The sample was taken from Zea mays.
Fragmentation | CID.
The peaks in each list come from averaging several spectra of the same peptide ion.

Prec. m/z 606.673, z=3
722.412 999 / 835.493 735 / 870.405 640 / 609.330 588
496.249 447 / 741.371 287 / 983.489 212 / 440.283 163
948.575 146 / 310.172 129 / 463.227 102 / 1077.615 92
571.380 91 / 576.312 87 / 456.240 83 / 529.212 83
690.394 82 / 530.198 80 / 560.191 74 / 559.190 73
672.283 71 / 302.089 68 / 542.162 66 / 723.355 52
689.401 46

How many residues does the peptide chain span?
Number of residues: 15.

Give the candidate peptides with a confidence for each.
VIVQDGEEILLLWYK (secure)

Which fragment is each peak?
- 310.172: y2 +YK
- 496.249: y3 +W
- 609.330: y4 +L
- 722.412: y5 +L
- 835.493: y6 +L
- 948.575: y7 +I
- 1077.615: y8 +E
- 440.283: b4
- 741.371: b7 +DGE
- 870.405: b8 +E
- 983.489: b9 +I
- 723.355: b7-H2O
- 302.089: internal-DGE
- 456.240: internal-IVQD
- 463.227: internal-LWY
- 576.312: internal-LLWY